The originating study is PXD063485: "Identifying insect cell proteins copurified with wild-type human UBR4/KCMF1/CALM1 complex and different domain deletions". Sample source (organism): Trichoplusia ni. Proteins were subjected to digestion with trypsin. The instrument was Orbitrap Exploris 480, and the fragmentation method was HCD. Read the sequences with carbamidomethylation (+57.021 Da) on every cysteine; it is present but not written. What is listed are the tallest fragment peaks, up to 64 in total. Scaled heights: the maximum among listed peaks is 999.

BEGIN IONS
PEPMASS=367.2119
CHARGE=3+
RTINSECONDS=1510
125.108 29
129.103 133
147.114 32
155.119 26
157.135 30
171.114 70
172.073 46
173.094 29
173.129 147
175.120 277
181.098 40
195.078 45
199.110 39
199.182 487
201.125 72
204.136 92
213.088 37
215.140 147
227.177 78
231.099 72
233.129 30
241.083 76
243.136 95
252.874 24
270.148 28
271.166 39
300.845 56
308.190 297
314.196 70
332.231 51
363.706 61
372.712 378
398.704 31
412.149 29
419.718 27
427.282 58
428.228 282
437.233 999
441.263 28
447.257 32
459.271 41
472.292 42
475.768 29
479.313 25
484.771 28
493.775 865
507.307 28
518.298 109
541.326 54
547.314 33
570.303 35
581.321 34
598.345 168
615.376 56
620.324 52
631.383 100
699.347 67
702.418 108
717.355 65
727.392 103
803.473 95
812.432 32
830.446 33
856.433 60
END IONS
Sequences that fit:
1) LLEEGNLRR 0.99
Formula: C46H82N16O15 | Calculated mass: 1098.6146 Da | Precursor mass error: -0.6 ppm | Explained intensity: 68% | Cleavages seen: 5 of 8 | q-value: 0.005 | Source protein: Nucleolar protein 58 (LOC113501219, A0A7E5WD37) | Organism: Trichoplusia ni | Precursor neutral mass: 1098.614 Da | Residues whose order the peaks leave open: G5-R8
Fragment assignments: 437.23 = y7++, 493.78 = y8++, 199.18 = a2, 372.71 = y6++, 308.19 = y5++, 428.23 = y7-H2O++, 175.12 = y1, 598.35 = y5-NH3, 215.14 = internal LE-CO, 727.39 = y6-NH3, 243.14 = internal LE, 227.18 = b2, 314.20 = y2-NH3, 363.71 = y6-H2O++, 856.43 = y7-NH3, 427.28 = y3-NH3, 615.38 = y5, 541.33 = y4-NH3, 172.07 = internal GN, 271.17 = y4-NH3++, 441.26 = internal GNLR, 484.77 = y8-H2O++